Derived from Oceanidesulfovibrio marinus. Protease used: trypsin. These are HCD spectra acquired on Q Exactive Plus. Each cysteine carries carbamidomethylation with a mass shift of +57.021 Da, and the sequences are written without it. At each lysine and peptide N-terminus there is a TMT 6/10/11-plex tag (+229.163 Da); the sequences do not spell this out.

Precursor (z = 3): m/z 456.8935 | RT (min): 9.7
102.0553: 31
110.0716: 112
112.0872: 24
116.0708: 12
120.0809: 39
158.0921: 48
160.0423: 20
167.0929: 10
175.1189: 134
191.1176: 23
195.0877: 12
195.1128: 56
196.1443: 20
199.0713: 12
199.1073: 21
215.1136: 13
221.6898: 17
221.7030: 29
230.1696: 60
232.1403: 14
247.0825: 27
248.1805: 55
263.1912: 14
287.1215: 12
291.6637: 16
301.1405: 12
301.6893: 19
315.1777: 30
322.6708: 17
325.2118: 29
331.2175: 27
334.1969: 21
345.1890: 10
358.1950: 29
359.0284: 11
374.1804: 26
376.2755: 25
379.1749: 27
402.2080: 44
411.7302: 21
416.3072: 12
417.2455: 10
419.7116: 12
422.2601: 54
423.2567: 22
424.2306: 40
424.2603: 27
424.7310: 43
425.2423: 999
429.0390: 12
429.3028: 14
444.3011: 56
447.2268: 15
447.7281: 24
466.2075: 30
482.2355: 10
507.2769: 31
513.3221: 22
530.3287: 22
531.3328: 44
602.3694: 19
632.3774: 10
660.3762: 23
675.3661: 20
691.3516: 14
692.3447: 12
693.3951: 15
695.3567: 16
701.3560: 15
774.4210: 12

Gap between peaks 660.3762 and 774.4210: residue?
Subtraction gives 114.0448, which matches the residue mass of asparagine (N) (114.0429).

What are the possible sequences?
  TISENESGM(ox)R (confidence 0.98)

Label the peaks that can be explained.
| m/z | ion |
|---|---|
| 175.1189 | y1 |
| 230.1696 | intact tag |
| 444.3011 | b2 |
| 158.0921 | y1-NH3 |
| 402.2080 | y4-CH4SO |
| 531.3328 | b3 |
| 102.0553 | imm E |
| 315.1777 | y3-CH4SO |
| 466.2075 | y4 |
| 379.1749 | y3 |
| 331.2175 | b1 |
| 112.0872 | imm R-NH3 |
| 660.3762 | b4 |
| 513.3221 | b3-H2O |
| 416.3072 | a2 |
| 774.4210 | b5 |
| 632.3774 | a4 |

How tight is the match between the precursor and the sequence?
The computed m/z is 456.8924; the error is therefore +2.4 ppm.